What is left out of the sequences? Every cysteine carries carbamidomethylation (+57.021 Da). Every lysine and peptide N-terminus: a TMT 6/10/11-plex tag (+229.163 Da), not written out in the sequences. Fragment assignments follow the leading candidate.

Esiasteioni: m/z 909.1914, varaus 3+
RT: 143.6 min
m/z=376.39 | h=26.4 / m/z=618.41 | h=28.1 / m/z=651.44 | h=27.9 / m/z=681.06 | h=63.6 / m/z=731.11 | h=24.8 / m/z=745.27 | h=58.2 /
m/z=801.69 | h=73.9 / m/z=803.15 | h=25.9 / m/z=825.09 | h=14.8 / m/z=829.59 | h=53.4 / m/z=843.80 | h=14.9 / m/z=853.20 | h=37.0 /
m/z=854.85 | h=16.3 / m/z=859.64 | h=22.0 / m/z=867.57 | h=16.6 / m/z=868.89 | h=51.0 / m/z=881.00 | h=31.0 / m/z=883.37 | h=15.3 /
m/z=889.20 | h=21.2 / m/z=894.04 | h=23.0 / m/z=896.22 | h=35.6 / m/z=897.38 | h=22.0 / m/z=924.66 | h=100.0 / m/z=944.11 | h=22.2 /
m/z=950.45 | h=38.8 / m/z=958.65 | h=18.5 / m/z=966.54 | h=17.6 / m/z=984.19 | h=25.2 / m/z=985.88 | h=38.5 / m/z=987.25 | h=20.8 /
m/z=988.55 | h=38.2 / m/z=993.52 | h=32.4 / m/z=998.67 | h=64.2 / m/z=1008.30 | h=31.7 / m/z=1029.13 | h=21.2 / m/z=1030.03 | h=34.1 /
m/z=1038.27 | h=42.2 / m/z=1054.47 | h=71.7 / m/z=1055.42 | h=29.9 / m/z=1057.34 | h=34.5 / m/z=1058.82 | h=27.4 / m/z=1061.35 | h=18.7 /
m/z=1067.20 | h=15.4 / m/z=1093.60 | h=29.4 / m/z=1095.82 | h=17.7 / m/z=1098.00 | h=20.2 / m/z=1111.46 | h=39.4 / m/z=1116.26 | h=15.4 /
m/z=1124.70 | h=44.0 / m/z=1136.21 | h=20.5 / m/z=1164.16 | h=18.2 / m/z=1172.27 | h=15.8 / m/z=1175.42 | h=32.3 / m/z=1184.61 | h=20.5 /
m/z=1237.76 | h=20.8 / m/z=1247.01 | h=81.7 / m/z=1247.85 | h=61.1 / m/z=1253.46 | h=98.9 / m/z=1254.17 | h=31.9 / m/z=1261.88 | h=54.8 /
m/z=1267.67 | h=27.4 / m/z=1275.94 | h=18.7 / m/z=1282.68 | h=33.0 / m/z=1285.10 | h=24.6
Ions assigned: 376.39 = y1, 618.41 = y3, 993.52 = y6, 1124.70 = y7, 1237.76 = y8, 854.85 = y12^2, 681.06 = b8^2, 745.27 = b9^2, 801.69 = b10^2, 924.66 = b12^2, 1054.47 = b14^2, 1111.46 = b15^2, 984.19 = y14-H2O^2
Candidate peptides:
1. GKPYLTLEQLMDFINQK - 0.99
Modifications: only the fixed ones | Molecular formula: C117[13C]12H208N25[15N]3O33S | Calculated mass: 2724.5493 Da | Mass error: +1.1 ppm | Share of listed intensity explained: 28% | Bond coverage: 9 of 16 | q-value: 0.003 | Source protein: 1-phosphatidylinositol 4,5-bisphosphate phosphodiesterase beta-3 (PLCB3, Q01970) | Taxon: Homo sapiens | Neutral mass: 2724.552 Da | Order not shown by the fragments: G1-L5, T6-E8, F13-I14

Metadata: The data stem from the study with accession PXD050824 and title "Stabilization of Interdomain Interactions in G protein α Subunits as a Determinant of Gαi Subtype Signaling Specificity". Source organism: Homo sapiens. Enzyme: trypsin. Instrument and fragmentation method: Orbitrap Fusion, CID. MS2 resolution: low (0.5 m/z tolerance).